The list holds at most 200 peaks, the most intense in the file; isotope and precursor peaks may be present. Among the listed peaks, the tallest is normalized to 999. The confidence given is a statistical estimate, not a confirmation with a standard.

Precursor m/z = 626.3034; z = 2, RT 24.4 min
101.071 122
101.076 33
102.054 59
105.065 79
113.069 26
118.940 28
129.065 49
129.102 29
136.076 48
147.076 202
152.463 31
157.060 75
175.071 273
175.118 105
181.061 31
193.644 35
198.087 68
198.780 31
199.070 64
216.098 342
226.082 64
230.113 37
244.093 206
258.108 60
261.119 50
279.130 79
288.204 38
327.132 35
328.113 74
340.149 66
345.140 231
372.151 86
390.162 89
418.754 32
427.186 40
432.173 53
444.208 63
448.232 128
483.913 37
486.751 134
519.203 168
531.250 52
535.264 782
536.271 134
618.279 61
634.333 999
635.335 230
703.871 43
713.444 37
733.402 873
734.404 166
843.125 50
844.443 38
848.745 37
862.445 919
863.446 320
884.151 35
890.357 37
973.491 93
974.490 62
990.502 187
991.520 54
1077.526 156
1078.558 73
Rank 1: SSSQEVVSC(+57.02)LR
Match probability: 0.99
Calculated mass: 1250.5925 Da
Precursor mass error: -0.2 ppm
Backbone bonds with an ion: 9 of 10
From protein: Thyroglobulin (TG, P01266)
Measured neutral mass: 1250.592 Da
Residues the ladder does not order: none
Annotation: {"101.071": "immonium Q", "102.054": "immonium E", "147.076": "a(2)", "157.060": "b(2)-H2O", "175.071": "b(2)", "175.118": "y(1)", "198.087": "int SQ-H2O", "216.098": "int SQ", "230.113": "int QE-CO", "244.093": "b(3)-H2O", "258.108": "int QE", "288.204": "y(2)", "327.132": "int SQE-H2O", "345.140": "int SQE", "372.151": "b(4)-H2O", "390.162": "b(4)", "432.173": "int SSQE", "444.208": "int SQEV", "448.232": "y(3)", "486.751": "y(8)-H2O²⁺", "519.203": "b(5)", "535.264": "y(4)", "536.271": "y(4) iso1", "618.279": "b(6)", "634.333": "y(5)", "635.335": "y(5) iso1", "733.402": "y(6)", "734.404": "y(6) iso1", "844.443": "y(7)-H2O", "862.445": "y(7)", "863.446": "y(7) iso1", "973.491": "y(8)-NH3", "974.490": "y(8)-NH3 iso1", "990.502": "y(8)", "1077.526": "y(9)"}

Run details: Sample: Homo sapiens. Fragmentation was carried out by HCD.